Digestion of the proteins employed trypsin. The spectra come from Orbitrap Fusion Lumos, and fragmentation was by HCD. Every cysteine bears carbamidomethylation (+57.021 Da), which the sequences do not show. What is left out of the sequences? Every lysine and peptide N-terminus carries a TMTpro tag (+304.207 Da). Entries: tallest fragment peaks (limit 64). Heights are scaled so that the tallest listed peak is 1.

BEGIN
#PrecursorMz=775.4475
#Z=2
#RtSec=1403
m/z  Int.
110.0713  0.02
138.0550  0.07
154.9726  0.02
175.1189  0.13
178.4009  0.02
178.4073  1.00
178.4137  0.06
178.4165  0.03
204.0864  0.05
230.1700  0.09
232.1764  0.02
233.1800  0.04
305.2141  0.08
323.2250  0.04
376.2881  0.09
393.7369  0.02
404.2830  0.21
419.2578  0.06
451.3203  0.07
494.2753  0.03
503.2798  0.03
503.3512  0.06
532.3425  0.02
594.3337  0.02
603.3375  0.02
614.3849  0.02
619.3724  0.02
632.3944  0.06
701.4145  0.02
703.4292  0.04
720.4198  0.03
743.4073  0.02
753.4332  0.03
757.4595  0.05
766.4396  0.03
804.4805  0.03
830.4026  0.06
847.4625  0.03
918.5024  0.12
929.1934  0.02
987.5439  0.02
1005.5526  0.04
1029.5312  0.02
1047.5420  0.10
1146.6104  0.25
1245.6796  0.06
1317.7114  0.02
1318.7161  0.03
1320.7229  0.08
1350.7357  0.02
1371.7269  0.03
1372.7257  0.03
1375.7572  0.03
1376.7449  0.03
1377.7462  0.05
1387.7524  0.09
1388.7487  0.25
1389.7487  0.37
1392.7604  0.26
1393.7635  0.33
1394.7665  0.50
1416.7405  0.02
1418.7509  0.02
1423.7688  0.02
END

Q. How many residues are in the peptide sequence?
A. Length: 12 residues.

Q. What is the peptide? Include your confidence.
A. VVEATNSVTAVR
Posterior probability: 0.99

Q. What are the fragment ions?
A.
m/z 175.1189: y1
m/z 305.2141: cleaved tag
m/z 376.2881: a1
m/z 404.2830: b1
m/z 503.3512: b2
m/z 614.3849: b3-H2O
m/z 632.3944: b3
m/z 703.4292: b4
m/z 766.4396: precursor-H2O++
m/z 804.4805: b5
m/z 847.4625: y8
m/z 918.5024: y9
m/z 987.5439: b7-H2O
m/z 1005.5526: b7
m/z 1029.5312: y10-H2O
m/z 1047.5420: y10
m/z 1146.6104: y11

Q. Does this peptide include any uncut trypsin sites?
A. Count: 0.

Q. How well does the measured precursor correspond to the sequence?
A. By calculation the m/z is 775.4471, which means an error of +0.5 ppm.